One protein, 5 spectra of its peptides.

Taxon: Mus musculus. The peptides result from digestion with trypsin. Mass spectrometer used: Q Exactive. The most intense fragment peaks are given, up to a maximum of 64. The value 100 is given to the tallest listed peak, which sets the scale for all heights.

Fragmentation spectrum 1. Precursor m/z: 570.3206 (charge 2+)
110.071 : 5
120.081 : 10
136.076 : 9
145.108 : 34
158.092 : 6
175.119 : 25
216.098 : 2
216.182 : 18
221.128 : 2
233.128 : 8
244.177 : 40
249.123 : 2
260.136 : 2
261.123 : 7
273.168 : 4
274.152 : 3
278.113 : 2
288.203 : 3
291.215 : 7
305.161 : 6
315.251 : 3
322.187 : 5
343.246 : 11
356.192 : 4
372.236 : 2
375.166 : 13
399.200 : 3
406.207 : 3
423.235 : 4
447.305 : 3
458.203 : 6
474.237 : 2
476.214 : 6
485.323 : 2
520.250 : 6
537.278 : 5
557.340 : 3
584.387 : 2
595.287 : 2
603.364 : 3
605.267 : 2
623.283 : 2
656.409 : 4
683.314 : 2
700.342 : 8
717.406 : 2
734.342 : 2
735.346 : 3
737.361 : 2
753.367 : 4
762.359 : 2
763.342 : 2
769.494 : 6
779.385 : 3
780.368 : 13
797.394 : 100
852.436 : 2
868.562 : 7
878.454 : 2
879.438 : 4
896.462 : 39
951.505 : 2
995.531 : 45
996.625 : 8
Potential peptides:
1) (itraq4)-VVPYNTFR (prob. 0.99)
What each peak is: 120.08: immonium F; 136.08: immonium Y; 145.11: intact tag; 158.09: y1-NH3; 175.12: y1; 216.10: internal NT; 216.18: a1; 221.13: internal TF-CO; 233.13: internal PY-CO; 244.18: b1; 249.12: internal TF; 260.14: y4-H2O^2; 261.12: internal PY; 278.11: internal YN; 305.16: y2-NH3; 315.25: a2; 322.19: y2; 343.25: b2; 375.17: internal PYN; 399.20: y6^2; 406.21: y3-NH3; 423.24: y3; 474.24: internal VPYN; 476.21: internal PYNT; 520.25: y4-NH3; 537.28: y4; 603.36: b4; 623.28: internal PYNTF; 683.31: y5-NH3; 700.34: y5; 717.41: b5; 779.39: y6-H2O; 780.37: y6-NH3; 797.39: y6; 878.45: y7-H2O; 879.44: y7-NH3; 896.46: y7

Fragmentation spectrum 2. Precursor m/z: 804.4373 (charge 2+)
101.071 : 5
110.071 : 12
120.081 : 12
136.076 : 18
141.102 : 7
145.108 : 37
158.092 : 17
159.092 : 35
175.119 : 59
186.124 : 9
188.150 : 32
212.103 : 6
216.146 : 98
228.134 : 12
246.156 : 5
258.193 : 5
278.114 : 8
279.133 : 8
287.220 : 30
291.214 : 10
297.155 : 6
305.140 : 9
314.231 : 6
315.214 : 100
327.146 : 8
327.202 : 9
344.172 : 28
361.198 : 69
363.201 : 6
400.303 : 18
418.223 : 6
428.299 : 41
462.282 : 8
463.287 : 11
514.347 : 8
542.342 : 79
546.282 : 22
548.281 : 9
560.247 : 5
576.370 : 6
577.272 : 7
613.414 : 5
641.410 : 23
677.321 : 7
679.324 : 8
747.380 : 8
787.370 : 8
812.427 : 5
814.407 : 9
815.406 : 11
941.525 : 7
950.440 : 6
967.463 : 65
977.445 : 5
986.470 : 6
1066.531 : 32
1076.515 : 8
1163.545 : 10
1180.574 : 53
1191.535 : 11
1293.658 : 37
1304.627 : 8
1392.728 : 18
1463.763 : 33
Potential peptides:
1) (itraq4)-AVLNVYGGLSEWR (prob. 0.99)
What each peak is: 136.08: immonium Y; 145.11: intact tag; 158.09: y1-NH3; 159.09: immonium W; 175.12: y1; 188.15: a1; 216.15: b1; 228.13: internal LN; 278.11: internal YGG; 287.22: a2; 315.21: b2; 327.20: internal VLN; 344.17: y2-NH3; 361.20: y2; 400.30: a3; 428.30: b3; 514.35: a4; 542.34: b4; 560.25: y4-NH3; 577.27: y4; 613.41: a5; 641.41: b5; 747.38: y6; 787.37: y7-NH3; 950.44: y8-NH3; 967.46: y8; 1066.53: y9; 1163.55: y10-NH3; 1180.57: y10; 1293.66: y11; 1392.73: y12

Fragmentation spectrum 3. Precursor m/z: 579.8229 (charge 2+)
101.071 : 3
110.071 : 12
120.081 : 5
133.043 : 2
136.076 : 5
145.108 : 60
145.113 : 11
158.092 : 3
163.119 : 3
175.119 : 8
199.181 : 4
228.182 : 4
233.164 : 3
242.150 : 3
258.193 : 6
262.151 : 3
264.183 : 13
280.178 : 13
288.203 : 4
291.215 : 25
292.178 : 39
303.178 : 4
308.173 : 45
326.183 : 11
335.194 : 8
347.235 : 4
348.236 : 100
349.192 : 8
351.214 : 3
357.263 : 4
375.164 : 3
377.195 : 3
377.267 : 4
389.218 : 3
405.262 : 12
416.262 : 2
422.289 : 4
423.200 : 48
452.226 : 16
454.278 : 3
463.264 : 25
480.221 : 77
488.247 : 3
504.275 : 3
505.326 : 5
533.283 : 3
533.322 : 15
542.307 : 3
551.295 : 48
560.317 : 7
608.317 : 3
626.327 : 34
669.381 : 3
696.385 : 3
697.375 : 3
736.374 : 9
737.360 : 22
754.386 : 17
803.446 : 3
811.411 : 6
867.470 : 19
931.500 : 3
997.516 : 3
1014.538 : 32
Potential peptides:
1) (itraq4)-FIQYDGK(itraq4) (prob. 0.99)
What each peak is: 101.07: immonium Q; 120.08: immonium F; 136.08: immonium Y; 145.11: intact tag; 242.15: internal IQ; 264.18: a1; 291.22: y1; 292.18: b1; 348.24: y2; 377.27: a2; 405.26: b2; 463.26: y3; 505.33: a3; 533.32: b3; 608.32: y4-H2O; 626.33: y4; 696.39: b4; 736.37: y5-H2O; 737.36: y5-NH3; 754.39: y5; 811.41: b5; 867.47: y6

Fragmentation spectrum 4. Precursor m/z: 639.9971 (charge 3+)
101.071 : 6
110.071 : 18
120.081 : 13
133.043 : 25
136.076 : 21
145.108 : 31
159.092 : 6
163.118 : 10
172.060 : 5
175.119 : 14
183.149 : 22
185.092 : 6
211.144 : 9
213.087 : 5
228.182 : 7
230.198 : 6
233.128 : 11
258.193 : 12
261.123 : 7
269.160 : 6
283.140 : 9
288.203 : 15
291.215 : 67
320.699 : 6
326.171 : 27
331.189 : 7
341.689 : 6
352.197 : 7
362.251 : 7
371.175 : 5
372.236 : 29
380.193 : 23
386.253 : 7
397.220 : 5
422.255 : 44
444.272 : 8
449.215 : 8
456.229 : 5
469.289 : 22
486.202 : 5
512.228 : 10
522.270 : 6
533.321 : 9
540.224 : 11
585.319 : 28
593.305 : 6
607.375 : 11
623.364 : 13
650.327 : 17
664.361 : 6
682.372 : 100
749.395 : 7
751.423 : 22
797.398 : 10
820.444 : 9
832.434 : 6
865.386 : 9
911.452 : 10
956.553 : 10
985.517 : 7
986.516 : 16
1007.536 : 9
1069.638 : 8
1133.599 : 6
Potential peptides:
1) (itraq4)-LNPPGQC(cam)PLDPYMK(itraq4) (prob. 0.99)
What each peak is: 101.07: immonium Q; 133.04: immonium C(cam); 136.08: immonium Y; 145.11: intact tag; 183.15: internal PL-CO; 185.09: internal DP-CO; 211.14: internal PL; 213.09: internal DP; 230.20: a1; 233.13: internal PY-CO; 258.19: b1; 261.12: internal PY; 283.14: internal PGQ; 291.22: y1; 326.17: internal PLD; 341.69: y4^2; 371.18: internal C(cam)PL; 372.24: b2; 380.19: internal PPGQ; 422.26: y2; 469.29: b3; 486.20: internal C(cam)PLD; 540.22: internal PPGQC(cam); 585.32: y3; 623.36: b5; 664.36: y4-H2O; 682.37: y4; 751.42: b6; 797.40: y5; 911.45: b7; 1007.54: y7

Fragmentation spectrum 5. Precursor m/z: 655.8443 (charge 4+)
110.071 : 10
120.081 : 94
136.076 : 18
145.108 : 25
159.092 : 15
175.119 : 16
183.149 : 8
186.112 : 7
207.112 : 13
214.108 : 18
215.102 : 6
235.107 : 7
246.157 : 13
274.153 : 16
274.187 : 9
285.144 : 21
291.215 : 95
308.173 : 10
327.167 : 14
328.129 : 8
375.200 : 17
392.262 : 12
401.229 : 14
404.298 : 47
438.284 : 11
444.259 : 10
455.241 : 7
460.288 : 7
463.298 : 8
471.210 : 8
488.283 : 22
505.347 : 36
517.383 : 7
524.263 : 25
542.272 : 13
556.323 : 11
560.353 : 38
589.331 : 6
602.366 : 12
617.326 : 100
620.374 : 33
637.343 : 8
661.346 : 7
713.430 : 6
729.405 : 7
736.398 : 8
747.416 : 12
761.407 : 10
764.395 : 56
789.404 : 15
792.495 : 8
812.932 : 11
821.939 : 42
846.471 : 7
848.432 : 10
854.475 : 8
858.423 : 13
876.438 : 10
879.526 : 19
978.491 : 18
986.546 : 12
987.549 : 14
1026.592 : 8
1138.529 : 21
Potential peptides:
1) (itraq4)-ETLEFVDPFRPYQSFDTLK(itraq4) (prob. 0.99)
What each peak is: 120.08: immonium F; 136.08: immonium Y; 145.11: intact tag; 207.11: internal SF-CO; 215.10: internal VD; 235.11: internal SF; 246.16: a1; 274.15: b1; 274.19: y1-NH3; 291.22: y1; 375.20: b2; 401.23: internal PFR; 404.30: y2; 460.29: a3; 488.28: b3; 505.35: y3; 589.33: a4; 602.37: y4-H2O; 617.33: b4; 620.37: y4; 661.35: internal PFRPY; 736.40: a5; 764.40: b5; 789.40: internal PFRPYQ; 812.93: y12-H2O^2; 821.94: y12^2; 854.48: y6; 978.49: b7

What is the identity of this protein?
EF-hand domain-containing family member C2 (Efhc2, Q9D485).

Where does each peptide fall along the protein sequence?
LNPPGQCPLDPYMK (185-198), ETLEFVDPFRPYQSFDTLK (202-220), FIQYDGK (222-228), AVLNVYGGLSEWR (302-314), VVPYNTFR (576-583).

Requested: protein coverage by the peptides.
61 of 750 residues (8%).